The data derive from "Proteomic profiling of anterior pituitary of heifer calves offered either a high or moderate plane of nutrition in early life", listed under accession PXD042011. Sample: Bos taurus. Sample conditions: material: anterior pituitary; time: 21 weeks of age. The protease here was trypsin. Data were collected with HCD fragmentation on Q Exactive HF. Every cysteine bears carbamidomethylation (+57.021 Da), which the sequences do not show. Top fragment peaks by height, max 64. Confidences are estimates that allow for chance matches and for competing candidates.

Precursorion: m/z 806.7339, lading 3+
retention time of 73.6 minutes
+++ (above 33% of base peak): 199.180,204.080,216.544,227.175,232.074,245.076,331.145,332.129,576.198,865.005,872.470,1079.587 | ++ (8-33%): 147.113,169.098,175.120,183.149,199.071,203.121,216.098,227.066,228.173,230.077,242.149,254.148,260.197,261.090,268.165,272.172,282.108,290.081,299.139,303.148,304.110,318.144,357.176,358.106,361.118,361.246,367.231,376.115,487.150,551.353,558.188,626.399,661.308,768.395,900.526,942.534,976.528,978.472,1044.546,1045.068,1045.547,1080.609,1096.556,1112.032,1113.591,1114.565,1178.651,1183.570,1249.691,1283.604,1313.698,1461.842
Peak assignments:
y1	147.11
y2	260.20
y3	361.25
y9	976.53
y10	1113.59
y12	1313.70
y16²⁺	872.47
b2	245.08
b3	376.12
b5	576.20
y10-NH3	1096.56
b2-H2O	227.07
b3-H2O	358.11
b4-H2O	487.15
b5-H2O	558.19
int. VPG	254.15
int. AVP	268.17
int. PGY	318.14
int. MEA	332.13
Best match: EDMEAVPGYLSLHQSAESLTLK (0.90)
Modified residues: none
Chemical formula: C105H168N26O37S
Theoretical neutral mass: 2417.1784 Da
Precursor error: +0.6 ppm
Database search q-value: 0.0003
From protein: Small G protein signaling modulator 2 (SGSM2, A0AAA9S980)
Measured neutral mass: 2417.180 Da
Order not fixed by the main ion series: E1-D2, E4-A5, P7-L10, S11-L12, Q14-L19